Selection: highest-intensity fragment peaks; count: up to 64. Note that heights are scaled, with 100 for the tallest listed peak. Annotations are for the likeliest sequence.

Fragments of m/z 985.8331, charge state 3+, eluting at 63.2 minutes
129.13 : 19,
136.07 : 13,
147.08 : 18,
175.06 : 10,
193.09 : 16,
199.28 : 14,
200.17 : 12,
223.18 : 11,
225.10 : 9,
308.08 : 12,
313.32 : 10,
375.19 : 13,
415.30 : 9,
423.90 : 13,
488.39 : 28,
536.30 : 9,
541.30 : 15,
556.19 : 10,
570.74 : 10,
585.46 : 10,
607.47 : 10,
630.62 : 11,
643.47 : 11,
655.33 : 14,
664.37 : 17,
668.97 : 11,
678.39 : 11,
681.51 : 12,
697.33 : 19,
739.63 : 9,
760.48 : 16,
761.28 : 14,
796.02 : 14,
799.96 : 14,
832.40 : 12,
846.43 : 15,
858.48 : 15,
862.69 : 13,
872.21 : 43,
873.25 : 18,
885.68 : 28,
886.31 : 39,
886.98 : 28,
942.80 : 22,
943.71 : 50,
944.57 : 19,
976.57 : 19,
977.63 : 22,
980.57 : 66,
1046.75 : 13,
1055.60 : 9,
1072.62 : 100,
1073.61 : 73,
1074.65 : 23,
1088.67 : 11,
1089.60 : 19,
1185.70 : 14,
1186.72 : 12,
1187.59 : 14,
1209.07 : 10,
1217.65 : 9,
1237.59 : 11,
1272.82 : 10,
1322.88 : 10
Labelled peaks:
a1 or y1-H2O	129.13
immonium Y	136.07
y1	147.08
b9++ or y8++	488.39
b4	536.30
y5	541.30
b6	664.37
y6	697.33
a8	846.43
b16++	886.31
b17++	942.80
y9-NH3	1055.60
y9 or b19++	1072.62
b10	1088.67
y10	1185.70
y10 iso1	1186.72
b11	1187.59
y11	1322.88
Call: RSEYAGPITIVSDEDHLPYDRPPLSK
Conf.: 0.99
Modifications: none; Formula: C131H203N35O43; Bond coverage: 10 of 25; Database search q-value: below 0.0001; Taxon: Mycolicibacterium smegmatis; Measured neutral mass: 2954.477 Da

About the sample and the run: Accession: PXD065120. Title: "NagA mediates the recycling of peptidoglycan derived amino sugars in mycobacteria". Taxonomy: Mycolicibacterium smegmatis. Experimental condition: material: whole cells; medium: Middlebrook 7H9; time: mid-exponential phase (OD600 0.8); genotype: wild type. Digest: trypsin. The instrument in this experiment was Orbitrap Fusion. MS2 resolution: low (0.5 m/z tolerance).